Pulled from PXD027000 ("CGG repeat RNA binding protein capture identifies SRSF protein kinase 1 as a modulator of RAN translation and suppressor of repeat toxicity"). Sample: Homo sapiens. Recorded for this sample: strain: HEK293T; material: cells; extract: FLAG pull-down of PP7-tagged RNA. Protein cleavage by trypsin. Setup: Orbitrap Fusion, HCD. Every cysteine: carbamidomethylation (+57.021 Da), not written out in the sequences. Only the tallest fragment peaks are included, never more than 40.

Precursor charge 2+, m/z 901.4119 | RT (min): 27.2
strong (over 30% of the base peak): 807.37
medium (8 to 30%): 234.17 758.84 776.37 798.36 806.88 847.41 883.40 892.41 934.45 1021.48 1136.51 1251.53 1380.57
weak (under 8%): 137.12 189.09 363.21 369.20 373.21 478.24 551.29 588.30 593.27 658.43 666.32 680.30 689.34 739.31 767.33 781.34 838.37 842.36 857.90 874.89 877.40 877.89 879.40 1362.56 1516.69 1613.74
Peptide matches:
- STPK[Label:13C(6)15N(2)]EDDSSASTSQSTR[Label:13C(6)15N(4)] (99%)
Molecular formula: C56[13C]12H114N16[15N]6O34 | Theoretical neutral mass: 1800.8092 Da | Mass error: +0.0 ppm | Bonds covered: 13 of 16 | Species: Homo sapiens | Measured neutral mass: 1800.809 Da | Order taken from the database: S13-Q14, S15-R17
Assigned peaks:
- 189.09: b2
- 234.17: PK[Label:13C(6)15N(2)] internal
- 363.21: PK[Label:13C(6)15N(2)]E internal
- 373.21: y3
- 478.24: PK[Label:13C(6)15N(2)]ED internal
- 551.29: b5
- 588.30: y5
- 593.27: PK[Label:13C(6)15N(2)]EDD internal
- 666.32: b6
- 680.30: PK[Label:13C(6)15N(2)]EDDS internal
- 689.34: y6
- 758.84: y14++
- 776.37: y7
- 781.34: b7
- 798.36: y15-H2O++
- 807.37: y15++
- 847.41: y8
- 857.90: y16++
- 892.41: p-H2O++
- 934.45: y9
- 1021.48: y10
- 1136.51: y11
- 1251.53: y12
- 1362.56: y13-H2O
- 1380.57: y13
- 1516.69: y14
- 1613.74: y15